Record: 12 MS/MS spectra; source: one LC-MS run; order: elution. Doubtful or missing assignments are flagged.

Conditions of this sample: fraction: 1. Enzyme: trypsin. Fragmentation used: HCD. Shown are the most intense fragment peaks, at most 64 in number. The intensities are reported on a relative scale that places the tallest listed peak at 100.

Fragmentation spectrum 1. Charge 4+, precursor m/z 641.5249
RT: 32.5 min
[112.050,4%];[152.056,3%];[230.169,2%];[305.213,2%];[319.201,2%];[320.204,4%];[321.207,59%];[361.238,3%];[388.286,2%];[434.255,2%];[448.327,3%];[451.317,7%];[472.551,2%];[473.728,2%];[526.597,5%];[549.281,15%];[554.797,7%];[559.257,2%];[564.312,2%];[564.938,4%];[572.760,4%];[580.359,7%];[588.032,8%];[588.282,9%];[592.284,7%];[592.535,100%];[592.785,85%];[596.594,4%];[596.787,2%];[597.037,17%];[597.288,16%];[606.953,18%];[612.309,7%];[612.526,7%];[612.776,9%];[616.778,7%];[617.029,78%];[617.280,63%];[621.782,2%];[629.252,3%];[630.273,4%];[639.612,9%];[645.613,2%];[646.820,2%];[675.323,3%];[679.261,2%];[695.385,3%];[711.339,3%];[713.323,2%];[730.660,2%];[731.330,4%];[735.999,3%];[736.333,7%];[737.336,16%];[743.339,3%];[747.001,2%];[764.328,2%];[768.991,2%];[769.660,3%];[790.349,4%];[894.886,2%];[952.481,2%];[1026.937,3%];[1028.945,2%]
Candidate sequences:
1) [+304.2071]-EDGS[+79.9663]DRES[+79.9663]DREQDEK[+304.2071] | probable
Modified residues: a TMTpro tag on the N-terminus, phosphorylation on S4, phosphorylation on S8 and a TMTpro tag on K15
Calculated monoisotopic mass: 2562.0769 Da
Matched intensity: 31%
Backbone bonds with an ion: 9 of 14
Neutral mass: 2562.070 Da
Residues the ladder does not order: G3-D5, R6-S8, E11-Q12
Ions assigned:
305.213	cleaved tag
434.255	b1
451.317	y1
473.728	b6-H3PO4++
549.281	b2
554.797	y6++
559.257	y10+++
580.359	y2
612.309	y7++
617.029	parent-H3PO4++++
617.280	parent-H3PO4++++ isotope
646.820	y8-H3PO4++
675.323	b4-H3PO4
679.261	b9-H3PO4++
695.385	y3
711.339	y9-H3PO4++
790.349	b5-H3PO4
952.481	y5

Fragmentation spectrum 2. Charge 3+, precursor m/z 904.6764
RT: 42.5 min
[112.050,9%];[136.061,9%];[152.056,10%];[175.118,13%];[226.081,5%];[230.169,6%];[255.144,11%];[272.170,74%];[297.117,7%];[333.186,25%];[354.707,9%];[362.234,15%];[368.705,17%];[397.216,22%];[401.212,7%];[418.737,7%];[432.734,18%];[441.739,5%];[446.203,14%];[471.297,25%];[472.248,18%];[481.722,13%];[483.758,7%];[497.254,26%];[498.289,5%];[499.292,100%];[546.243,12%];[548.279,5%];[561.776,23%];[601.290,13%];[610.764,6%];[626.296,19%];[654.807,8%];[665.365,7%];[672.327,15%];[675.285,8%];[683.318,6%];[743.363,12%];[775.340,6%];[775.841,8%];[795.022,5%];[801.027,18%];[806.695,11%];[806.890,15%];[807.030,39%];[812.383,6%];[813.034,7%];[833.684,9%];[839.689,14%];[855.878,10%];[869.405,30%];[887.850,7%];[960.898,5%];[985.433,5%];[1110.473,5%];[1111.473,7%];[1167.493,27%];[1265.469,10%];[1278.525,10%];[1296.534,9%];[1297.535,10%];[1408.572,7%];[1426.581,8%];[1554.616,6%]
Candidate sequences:
1) [+304.2071]-GHPS[+79.9663]AGAEEEGGS[+79.9663]DGS[+79.9663]AAEAEPR | confident
Modified residues: a TMTpro tag on the N-terminus, phosphorylation on S4, phosphorylation on S13 and phosphorylation on S16
Calculated monoisotopic mass: 2711.0111 Da
Matched intensity: 63%
Backbone bonds with an ion: 14 of 22
Neutral mass: 2711.007 Da
Residues the ladder does not order: P3-G6, G11-S16
Ions assigned:
175.118	y1
255.144	y2-NH3
272.170	y2
333.186	b4-H3PO4++
362.234	b1
368.705	b5-H3PO4++
397.216	b6-H3PO4++
401.212	y3
432.734	b7-H3PO4++
446.203	b6++
471.297	a2
472.248	y4
481.722	b7++
497.254	b8-H3PO4++
499.292	b2
546.243	b8++
561.776	b9-H3PO4++
601.290	y5
610.764	b9++
626.296	b10-H3PO4++
654.807	b11-H3PO4++
665.365	b4-H3PO4
672.327	y6
675.285	b10++
683.318	b12-H3PO4++
743.363	y7
812.383	y8-H3PO4
869.405	y9-H3PO4
1265.469	y13-H3PO4

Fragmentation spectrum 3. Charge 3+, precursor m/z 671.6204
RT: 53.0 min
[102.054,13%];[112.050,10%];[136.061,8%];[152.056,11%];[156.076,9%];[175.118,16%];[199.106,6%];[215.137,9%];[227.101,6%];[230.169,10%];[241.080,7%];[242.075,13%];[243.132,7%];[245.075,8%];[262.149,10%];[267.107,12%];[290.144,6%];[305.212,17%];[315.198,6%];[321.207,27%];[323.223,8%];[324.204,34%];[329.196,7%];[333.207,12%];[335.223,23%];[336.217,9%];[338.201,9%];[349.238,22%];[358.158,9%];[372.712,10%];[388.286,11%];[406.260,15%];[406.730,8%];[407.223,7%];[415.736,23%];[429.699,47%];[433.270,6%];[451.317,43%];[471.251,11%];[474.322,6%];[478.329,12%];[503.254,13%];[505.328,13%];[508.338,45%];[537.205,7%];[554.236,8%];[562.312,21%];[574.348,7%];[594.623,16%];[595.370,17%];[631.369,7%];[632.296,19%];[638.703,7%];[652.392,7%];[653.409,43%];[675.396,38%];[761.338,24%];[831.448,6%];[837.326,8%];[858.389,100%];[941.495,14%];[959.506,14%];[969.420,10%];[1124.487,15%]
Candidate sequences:
1) [+304.2071]-TVS[+79.9663]TSS[+79.9663]QPEENVDR | possible
2) [+304.2071]-TVS[+79.9663]TS[+79.9663]SQPEENVDR | unlikely
3) [+304.2071]-TVST[+79.9663]SS[+79.9663]QPEENVDR | unlikely
4) [+304.2071]-TVST[+79.9663]S[+79.9663]SQPEENVDR | unlikely
The site of the modification is ambiguous.
Neutral mass: 2011.839 Da
Ions assigned, taking the likeliest candidate:
102.054	imm(E)
175.118	y1
290.144	y2
305.212	cleaved tag
406.260	b1
429.699	y7++
503.254	y4
505.328	b2
574.348	b3-H3PO4
632.296	y5
675.396	b4-H3PO4
761.338	y6
858.389	y7
969.420	y8-NH3

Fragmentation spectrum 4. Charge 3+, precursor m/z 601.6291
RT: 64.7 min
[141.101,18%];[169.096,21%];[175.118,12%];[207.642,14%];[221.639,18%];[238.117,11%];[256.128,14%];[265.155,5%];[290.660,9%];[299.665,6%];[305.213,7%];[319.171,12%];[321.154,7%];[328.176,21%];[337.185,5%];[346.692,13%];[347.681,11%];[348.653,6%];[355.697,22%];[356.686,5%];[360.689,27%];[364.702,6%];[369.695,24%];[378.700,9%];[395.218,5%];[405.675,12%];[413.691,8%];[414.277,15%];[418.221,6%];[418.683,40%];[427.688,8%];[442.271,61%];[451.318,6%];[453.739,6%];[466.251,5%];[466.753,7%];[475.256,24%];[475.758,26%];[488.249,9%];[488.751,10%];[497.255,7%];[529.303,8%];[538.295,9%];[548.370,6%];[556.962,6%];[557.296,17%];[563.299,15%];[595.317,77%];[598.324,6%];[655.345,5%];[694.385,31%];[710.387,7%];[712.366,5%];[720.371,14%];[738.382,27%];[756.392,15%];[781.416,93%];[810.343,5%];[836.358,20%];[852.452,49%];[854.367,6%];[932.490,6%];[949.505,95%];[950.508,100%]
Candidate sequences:
1) [+304.2071]-HSS[+79.9663]GTPASVGSLYR | confident
Modified residues: a TMTpro tag on the N-terminus and phosphorylation on S3
Calculated monoisotopic mass: 1801.8685 Da
Matched intensity: 72%
Backbone bonds with an ion: 10 of 13
Neutral mass: 1801.865 Da
Residues the ladder does not order: G4-T5, S11-Y13
Ions assigned:
141.101	PA-CO internal
169.096	PA internal
175.118	y1
221.639	b1++
238.117	GTP-H2O internal
256.128	GTP internal
265.155	b2++
299.665	b3-H3PO4++
305.213	cleaved tag
321.154	y2-NH3
328.176	b4-H3PO4++
348.653	b3++
378.700	b5-H3PO4++
414.277	a1
418.221	y8-NH3++
418.683	b5-H2O++
427.688	b5++
442.271	b1
466.251	y9-H2O++
475.256	y9++
475.758	y9++ isotope
529.303	b2
538.295	y4
595.317	y5
598.324	b3-H3PO4
655.345	b4-H3PO4
694.385	y6
756.392	b5-H3PO4
781.416	y7
836.358	b5-H2O
852.452	y8
854.367	b5
949.505	y9
950.508	y9 isotope

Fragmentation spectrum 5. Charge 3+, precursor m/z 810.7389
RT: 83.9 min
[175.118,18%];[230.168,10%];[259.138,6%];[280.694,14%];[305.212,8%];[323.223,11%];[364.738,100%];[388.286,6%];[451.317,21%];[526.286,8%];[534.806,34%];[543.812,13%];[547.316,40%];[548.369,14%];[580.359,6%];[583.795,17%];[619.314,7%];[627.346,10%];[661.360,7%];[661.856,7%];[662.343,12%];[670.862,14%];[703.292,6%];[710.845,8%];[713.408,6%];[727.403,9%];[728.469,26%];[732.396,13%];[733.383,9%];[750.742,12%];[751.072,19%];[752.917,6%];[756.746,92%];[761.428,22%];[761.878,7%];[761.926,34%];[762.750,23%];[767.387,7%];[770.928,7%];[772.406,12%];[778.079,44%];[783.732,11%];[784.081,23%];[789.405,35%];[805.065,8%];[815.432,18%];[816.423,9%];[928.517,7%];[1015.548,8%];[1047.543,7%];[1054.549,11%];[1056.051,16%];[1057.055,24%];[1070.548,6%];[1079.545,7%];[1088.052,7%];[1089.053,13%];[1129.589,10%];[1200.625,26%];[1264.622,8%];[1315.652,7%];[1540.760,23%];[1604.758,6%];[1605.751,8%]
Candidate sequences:
1) [+304.2071]-VRVS[+79.9663]PQDANSLM[+15.9949]ANGTLTR | confident
Modified residues: a TMTpro tag on the N-terminus, phosphorylation on S4 and oxidation on M12
Calculated monoisotopic mass: 2429.2059 Da
Matched intensity: 54%
Backbone bonds with an ion: 10 of 18
Neutral mass: 2429.195 Da
Residues the ladder does not order: V1-R2, V3-S4, P5-Q6, S10-M12, G15-T18
Ions assigned:
175.118	y1
259.138	y2-NH3
280.694	b2++
305.212	cleaved tag
364.738	b4-H3PO4++
526.286	b6++
534.806	b7-H3PO4++
547.316	y5
583.795	b7++
619.314	b8++
627.346	b9-H3PO4++
661.360	y6
670.862	b10-H3PO4++
710.845	b10-H2O++
727.403	b11-H3PO4++
728.469	b4-H3PO4
732.396	y7
767.387	b11-H2O++
778.079	parent-H3PO4+++
789.405	parent-CH4SO+++
805.065	parent-NH3+++
815.432	y8-CH4SO
928.517	y9-CH4SO
1015.548	y10-CH4SO
1079.545	y10
1129.589	y11-CH4SO
1200.625	y12-CH4SO
1264.622	y12
1315.652	y13-CH4SO
1540.760	y15-CH4SO
1604.758	y15
1605.751	y15 isotope

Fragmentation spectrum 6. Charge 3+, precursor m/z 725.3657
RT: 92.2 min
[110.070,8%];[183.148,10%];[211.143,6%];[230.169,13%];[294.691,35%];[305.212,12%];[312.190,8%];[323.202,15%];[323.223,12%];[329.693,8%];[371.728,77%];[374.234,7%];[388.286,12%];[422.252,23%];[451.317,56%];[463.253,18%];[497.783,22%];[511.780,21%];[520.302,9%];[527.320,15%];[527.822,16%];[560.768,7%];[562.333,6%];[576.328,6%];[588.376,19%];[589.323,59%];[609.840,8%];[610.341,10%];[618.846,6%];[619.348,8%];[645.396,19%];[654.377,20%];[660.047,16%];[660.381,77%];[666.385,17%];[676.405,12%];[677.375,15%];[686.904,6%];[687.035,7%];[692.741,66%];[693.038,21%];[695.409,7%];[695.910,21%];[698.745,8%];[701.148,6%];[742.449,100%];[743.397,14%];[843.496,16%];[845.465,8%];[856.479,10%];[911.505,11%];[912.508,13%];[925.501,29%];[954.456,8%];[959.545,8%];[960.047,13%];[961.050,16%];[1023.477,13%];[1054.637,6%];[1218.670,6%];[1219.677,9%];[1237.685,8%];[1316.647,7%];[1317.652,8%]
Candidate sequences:
1) [+304.2071]-GSAS[+79.9663]PGLS[+79.9663]PLTPGHK[+304.2071] | confident
Modified residues: a TMTpro tag on the N-terminus, phosphorylation on S4, phosphorylation on S8 and a TMTpro tag on K15
Calculated monoisotopic mass: 2173.0831 Da
Matched intensity: 48%
Backbone bonds with an ion: 8 of 14
Neutral mass: 2173.075 Da
Residues the ladder does not order: G1-A3, S4-L7, P9-L10
Ions assigned:
110.070	imm(H)
183.148	PL-CO internal
211.143	PL internal
294.691	y2++
305.212	cleaved tag
312.190	PLT internal
323.202	y3++
371.728	y4++
422.252	y5++
451.317	y1
520.302	b3
527.320	y7++
527.822	y7++ isotope
588.376	y2
589.323	b4-H3PO4
645.396	y3
695.409	y11-H3PO4++
742.449	y4
743.397	b6-H3PO4
843.496	y5
856.479	b7-H3PO4
954.456	b7
1023.477	b8-H3PO4

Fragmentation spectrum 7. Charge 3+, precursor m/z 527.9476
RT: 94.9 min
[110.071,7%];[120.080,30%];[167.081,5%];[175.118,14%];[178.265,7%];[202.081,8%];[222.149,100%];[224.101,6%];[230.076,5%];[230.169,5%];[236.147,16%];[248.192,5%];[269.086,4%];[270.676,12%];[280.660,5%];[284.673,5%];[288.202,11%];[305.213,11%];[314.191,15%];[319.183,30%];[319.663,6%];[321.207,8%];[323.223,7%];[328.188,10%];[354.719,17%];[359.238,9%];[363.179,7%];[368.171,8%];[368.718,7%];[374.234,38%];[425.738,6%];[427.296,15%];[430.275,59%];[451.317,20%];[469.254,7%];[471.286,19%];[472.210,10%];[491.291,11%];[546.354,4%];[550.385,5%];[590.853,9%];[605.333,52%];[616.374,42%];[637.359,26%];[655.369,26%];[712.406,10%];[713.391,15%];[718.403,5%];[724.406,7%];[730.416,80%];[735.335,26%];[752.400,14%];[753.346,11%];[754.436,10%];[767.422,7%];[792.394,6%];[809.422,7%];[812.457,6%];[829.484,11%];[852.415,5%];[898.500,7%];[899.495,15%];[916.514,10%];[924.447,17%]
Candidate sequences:
1) [+304.2071]-S[+79.9663]PPSVNSVAALR | confident
Modified residues: a TMTpro tag on the N-terminus and phosphorylation on S1
Calculated monoisotopic mass: 1580.8248 Da
Matched intensity: 41%
Backbone bonds with an ion: 9 of 11
Neutral mass: 1580.821 Da
Residues the ladder does not order: S7-V8
Ions assigned:
175.118	y1
288.202	y2
305.213	cleaved tag
359.238	y3
430.275	y4
471.286	b2-H3PO4
472.210	b1
616.374	y6
655.369	b4-H3PO4
712.406	y7-H2O
713.391	y7-NH3
730.416	y7
735.335	b4-H2O
753.346	b4
754.436	b5-H3PO4
812.457	y8-NH3
829.484	y8
852.415	b5
898.500	y9-H2O
899.495	y9-NH3
916.514	y9

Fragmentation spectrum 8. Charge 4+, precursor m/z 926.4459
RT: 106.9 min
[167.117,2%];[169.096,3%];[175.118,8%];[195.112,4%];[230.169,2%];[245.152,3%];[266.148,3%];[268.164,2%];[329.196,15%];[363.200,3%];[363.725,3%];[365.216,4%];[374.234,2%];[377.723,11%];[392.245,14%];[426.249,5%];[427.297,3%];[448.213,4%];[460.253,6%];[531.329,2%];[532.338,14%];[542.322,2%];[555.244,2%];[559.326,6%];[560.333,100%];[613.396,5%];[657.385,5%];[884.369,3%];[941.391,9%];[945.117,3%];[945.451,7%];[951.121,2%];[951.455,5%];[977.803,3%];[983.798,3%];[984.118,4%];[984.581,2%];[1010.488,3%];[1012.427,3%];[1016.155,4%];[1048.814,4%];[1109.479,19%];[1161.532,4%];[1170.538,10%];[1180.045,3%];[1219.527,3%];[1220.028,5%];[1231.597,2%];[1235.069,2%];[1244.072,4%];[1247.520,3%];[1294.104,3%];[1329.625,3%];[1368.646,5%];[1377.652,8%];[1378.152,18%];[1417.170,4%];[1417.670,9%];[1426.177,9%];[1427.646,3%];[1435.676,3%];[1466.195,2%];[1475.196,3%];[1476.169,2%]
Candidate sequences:
1) [+304.2071]-SPAPPPPAVFPAARPEPGEGLSS[+79.9663]PAGGSYETGDR | likely
2) [+304.2071]-SPAPPPPAVFPAARPEPGEGLS[+79.9663]SPAGGSYETGDR | unlikely
The site of the modification is ambiguous.
Neutral mass: 3701.754 Da
Ions assigned, taking the likeliest candidate:
167.117	PP-CO internal
169.096	PA internal
175.118	y1
195.112	PP internal
266.148	PAP internal
268.164	PAV internal
363.200	PAPP internal
365.216	PPAV internal
392.245	b1
448.213	y4
460.253	PAPPP internal
532.338	a3
542.322	b3-H2O
555.244	y11++
560.333	b3
657.385	b4
884.369	y8
941.391	y9
1012.427	y10
1109.479	y11
1170.538	y24-H3PO4++
1219.527	y24++
1220.028	y24++ isotope
1244.072	y25-H3PO4++
1377.652	y28-H3PO4++
1378.152	y28-H3PO4++ isotope
1426.177	y29-H3PO4++

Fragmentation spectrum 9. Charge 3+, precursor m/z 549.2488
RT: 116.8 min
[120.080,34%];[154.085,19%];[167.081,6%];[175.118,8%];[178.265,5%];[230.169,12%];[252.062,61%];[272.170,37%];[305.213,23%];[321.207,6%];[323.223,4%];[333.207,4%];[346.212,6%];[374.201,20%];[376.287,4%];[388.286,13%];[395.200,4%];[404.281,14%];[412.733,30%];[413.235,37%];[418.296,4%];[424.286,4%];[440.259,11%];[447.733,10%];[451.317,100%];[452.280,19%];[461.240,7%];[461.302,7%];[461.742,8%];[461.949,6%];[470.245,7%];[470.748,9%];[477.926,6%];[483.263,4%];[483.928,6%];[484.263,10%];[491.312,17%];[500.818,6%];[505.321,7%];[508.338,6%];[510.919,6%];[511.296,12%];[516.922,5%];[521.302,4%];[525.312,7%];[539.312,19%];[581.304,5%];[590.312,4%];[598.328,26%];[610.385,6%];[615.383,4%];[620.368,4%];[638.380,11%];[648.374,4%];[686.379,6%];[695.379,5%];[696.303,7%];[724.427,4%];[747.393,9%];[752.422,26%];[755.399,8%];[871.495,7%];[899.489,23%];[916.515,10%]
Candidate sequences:
1) [+304.2071]-FSFS[+79.9663]PSAVS[+79.9663]PR | confident
Modified residues: a TMTpro tag on the N-terminus, phosphorylation on S4 and phosphorylation on S9
Calculated monoisotopic mass: 1644.7275 Da
Matched intensity: 27%
Backbone bonds with an ion: 6 of 10
Neutral mass: 1644.725 Da
Residues the ladder does not order: S4-P5, S6-S9
Ions assigned:
120.080	imm(F)
175.118	y1
272.170	y2
305.213	cleaved tag
424.286	a1
440.259	y4-H3PO4
452.280	b1
511.296	y5-H3PO4
521.302	b2-H2O
539.312	b2
598.328	y6-H3PO4
686.379	b3
695.379	y7-H3PO4
696.303	y6
755.399	b4-H3PO4

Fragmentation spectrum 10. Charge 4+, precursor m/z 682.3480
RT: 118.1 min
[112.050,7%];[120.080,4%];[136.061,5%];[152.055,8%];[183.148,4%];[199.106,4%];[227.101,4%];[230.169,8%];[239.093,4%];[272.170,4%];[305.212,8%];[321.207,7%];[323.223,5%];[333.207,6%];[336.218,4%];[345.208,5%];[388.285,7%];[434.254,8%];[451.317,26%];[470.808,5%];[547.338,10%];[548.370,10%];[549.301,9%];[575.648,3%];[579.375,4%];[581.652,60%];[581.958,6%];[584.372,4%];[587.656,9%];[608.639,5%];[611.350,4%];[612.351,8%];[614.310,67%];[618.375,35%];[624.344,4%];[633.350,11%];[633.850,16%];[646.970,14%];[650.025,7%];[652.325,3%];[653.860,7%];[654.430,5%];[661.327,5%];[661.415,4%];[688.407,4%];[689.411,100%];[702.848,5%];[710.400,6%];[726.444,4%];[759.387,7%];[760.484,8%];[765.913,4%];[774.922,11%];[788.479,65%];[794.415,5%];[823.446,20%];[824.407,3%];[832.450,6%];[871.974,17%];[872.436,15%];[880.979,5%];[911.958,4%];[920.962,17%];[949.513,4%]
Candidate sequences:
1) [+304.2071]-ELAAVPPELTGS[+79.9663]RQS[+79.9663]FQK[+304.2071] | unlikely
2) [+304.2071]-ELAAVPPELT[+79.9663]GSRQS[+79.9663]FQK[+304.2071] | unlikely
3) [+304.2071]-ELAAVPPELT[+79.9663]GS[+79.9663]RQSFQK[+304.2071] | unlikely
The site of the modification is ambiguous.
Neutral mass: 2725.363 Da
Ions assigned, taking the likeliest candidate:
120.080	imm(F)
199.106	PE-CO internal
227.101	PE internal
305.212	cleaved tag
434.254	b1
451.317	y1
547.338	b2
579.375	y2
618.375	b3
646.970	y13+++
652.325	y8-H3PO4++
661.415	a4
689.411	b4
702.848	y9-H3PO4++
726.444	y3
759.387	y10-H3PO4++
760.484	a5
788.479	b5
872.436	y12-H3PO4++
920.962	y13-H3PO4++

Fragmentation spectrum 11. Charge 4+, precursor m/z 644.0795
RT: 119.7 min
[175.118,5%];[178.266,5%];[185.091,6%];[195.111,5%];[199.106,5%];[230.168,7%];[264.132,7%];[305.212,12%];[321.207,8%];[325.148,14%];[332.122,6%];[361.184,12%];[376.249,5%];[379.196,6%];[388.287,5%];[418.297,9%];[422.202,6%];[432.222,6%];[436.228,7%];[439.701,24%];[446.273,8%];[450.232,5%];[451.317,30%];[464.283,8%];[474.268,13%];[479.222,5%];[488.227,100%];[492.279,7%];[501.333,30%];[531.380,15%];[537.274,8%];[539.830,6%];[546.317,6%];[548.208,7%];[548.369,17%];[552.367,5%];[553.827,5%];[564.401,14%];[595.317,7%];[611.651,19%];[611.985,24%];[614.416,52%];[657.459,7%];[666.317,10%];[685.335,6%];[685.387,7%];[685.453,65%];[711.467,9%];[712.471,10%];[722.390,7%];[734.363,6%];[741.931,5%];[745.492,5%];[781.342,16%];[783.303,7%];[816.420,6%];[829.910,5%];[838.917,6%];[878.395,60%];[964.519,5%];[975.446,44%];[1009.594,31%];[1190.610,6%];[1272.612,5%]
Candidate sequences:
1) [+304.2071]-PVLAPSGT[+79.9663]PPPSIPPDETFGGR | possible
2) [+304.2071]-PVLAPS[+79.9663]GTPPPSIPPDETFGGR | possible
The site of the modification is ambiguous.
Neutral mass: 2572.289 Da
Ions assigned, taking the likeliest candidate:
175.118	y1
185.091	PS internal
195.111	PP internal
305.212	cleaved tag
325.148	y6-NH3++
379.196	PPPS internal
436.228	y4
439.701	y8++
479.222	y9-H2O++
488.227	y9++
492.279	PPPSI internal
501.333	b2
537.274	y5
614.416	b3
657.459	a4
666.317	y6
685.335	y13++
685.453	b4
781.342	y7
878.395	y8
975.446	y9
1009.594	b8-H3PO4
1272.612	y12

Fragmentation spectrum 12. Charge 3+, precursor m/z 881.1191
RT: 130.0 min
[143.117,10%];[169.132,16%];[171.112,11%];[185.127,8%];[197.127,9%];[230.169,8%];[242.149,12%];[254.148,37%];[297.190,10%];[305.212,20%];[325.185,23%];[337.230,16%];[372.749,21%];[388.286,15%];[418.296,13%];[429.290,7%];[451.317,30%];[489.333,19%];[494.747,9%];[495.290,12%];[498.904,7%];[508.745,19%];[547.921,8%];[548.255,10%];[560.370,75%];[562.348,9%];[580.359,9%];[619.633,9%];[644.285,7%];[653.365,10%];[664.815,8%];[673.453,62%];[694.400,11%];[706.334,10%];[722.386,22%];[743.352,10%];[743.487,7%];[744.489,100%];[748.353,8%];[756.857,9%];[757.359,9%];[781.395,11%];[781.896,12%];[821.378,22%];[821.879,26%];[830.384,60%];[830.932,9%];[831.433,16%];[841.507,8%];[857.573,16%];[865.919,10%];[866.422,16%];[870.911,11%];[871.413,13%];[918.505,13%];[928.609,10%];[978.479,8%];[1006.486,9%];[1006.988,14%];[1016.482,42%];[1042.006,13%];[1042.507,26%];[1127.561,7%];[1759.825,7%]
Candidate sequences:
1) [+304.2071]-GPGHS[+79.9663]PVPSQTTEVPVGALGIAVS | probable
Modified residues: a TMTpro tag on the N-terminus and phosphorylation on S5
Calculated monoisotopic mass: 2640.3485 Da
Matched intensity: 45%
Backbone bonds with an ion: 6 of 23
Neutral mass: 2640.335 Da
Residues the ladder does not order: G1-H4, S5-V7, P8-Q10, T11-E13, V14-G17, L19-S24
Ions assigned:
242.149	GAL internal
254.148	PVG internal
305.212	cleaved tag
325.185	PVGA internal
495.290	PVGALG internal
508.745	b7++
644.285	PSQTTE internal
653.365	b4
664.815	b10++
706.334	b11-H2O++
722.386	b5-H3PO4
756.857	b12-H2O++
757.359	b12-H2O++ isotope
781.395	b13-H3PO4++
781.896	b13-H3PO4++ isotope
821.378	b13-H2O++
821.879	b13-H2O++ isotope
830.384	b13++
830.932	b14-H3PO4++
831.433	b14-H3PO4++ isotope
870.911	b14-H2O++
871.413	b14-H2O++ isotope
918.505	b7-H3PO4
1006.486	b17++
1006.988	b17++ isotope
1016.482	b7
1042.006	b18++
1042.507	b18++ isotope